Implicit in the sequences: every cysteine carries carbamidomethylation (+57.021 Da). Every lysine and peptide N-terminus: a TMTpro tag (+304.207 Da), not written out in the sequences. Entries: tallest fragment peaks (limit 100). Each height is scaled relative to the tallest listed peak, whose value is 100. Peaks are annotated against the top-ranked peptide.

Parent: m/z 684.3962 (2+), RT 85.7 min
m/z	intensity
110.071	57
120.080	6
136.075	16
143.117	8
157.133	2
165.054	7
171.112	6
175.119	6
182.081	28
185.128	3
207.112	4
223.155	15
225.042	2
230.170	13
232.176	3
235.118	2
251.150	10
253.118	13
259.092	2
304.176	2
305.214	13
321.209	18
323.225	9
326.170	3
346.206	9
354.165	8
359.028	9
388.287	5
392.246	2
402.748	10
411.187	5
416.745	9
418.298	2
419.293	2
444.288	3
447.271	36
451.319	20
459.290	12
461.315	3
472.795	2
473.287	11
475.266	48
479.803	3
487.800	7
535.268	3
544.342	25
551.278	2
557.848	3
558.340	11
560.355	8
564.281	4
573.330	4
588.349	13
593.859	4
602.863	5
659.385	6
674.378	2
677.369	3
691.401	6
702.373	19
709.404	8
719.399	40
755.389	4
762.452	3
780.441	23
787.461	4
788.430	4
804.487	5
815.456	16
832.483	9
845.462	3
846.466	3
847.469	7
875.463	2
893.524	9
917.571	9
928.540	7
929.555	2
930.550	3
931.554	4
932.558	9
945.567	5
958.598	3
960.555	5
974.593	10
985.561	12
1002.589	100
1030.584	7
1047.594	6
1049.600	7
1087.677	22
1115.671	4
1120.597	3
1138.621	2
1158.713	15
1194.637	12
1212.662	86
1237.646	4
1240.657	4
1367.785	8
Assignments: y1 (182.081) | y2 (253.118) | b1 (461.315) | b3 (719.399) | b4 (832.483) | b4^2 (416.745) | b5 (945.567) | b5^2 (473.287) | b6 (1002.589) | b7 (1115.671) | b7^2 (558.340) | b8^2 (593.859) | b2-17 (573.330) | b3-17 (702.373) | b4-17 (815.456) | b5-17 (928.540) | b6-17 (985.561) | a3 (691.401) | a4 (804.487) | a5 (917.571) | a6 (974.593) | a7 (1087.677) | precursor (1367.785) | immonium Y (136.075) | whole tag (305.214)
Match: REELIGIAY, very strong, 99%
Modifications: only the fixed ones
Intensity explained: 36%
Bonds covered: 7 of 8
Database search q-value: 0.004
Precursor neutral mass: 1366.778 Da
Order not fixed by the main ion series: none

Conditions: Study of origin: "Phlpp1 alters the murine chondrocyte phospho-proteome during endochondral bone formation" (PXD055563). Biological source: Mus musculus. Recorded for this sample: material: chondrocytes; extract: total protein (unenriched); fraction: 10. Enzyme used for proteolysis: trypsin. The mass spectrometer used for acquisition was Orbitrap Fusion Lumos.